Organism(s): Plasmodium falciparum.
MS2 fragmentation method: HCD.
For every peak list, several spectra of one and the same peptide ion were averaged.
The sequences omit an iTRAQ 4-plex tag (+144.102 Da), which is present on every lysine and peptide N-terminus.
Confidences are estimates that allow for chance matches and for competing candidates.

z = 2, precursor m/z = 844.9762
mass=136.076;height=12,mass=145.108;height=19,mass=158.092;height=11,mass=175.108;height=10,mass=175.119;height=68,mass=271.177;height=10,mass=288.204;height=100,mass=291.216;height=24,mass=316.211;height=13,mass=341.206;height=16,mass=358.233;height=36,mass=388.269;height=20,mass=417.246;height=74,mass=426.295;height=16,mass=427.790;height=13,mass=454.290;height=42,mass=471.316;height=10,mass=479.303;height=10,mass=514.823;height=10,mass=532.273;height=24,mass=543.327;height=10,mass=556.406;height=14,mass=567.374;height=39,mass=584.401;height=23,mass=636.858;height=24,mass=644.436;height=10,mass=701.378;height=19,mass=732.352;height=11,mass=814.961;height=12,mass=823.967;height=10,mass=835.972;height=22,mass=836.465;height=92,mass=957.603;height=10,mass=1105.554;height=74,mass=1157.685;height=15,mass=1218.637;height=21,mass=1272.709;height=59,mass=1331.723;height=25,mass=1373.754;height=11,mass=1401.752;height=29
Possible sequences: {"GRLLPYLAEDELR": "near certain, 99%"}
Mods: only the fixed ones
Calculated monoisotopic mass: 1687.9379 Da
Matched intensity: 87%
Bond coverage: 9 of 12
Assigned peaks:
  175.119 y1
  288.204 y2
  417.246 y3
  532.273 y4
  732.352 y6
  1105.554 y9
  1218.637 y10
  1331.723 y11
  358.233 b2
  471.316 b3
  584.401 b4
  957.603 b7
  479.303 b7^2
  514.823 b8^2
  1157.685 b9
  1272.709 b10
  636.858 b10^2
  1401.752 b11
  701.378 b11^2
  158.092 y1-NH3
  271.177 y2-NH3
  341.206 b2-NH3
  454.290 b3-NH3
  567.374 b4-NH3
  556.406 a4
  1373.754 a11
  835.972 prec-H2O^2
  836.465 prec-NH3^2
  136.076 imm(Y)
  145.108 intact tag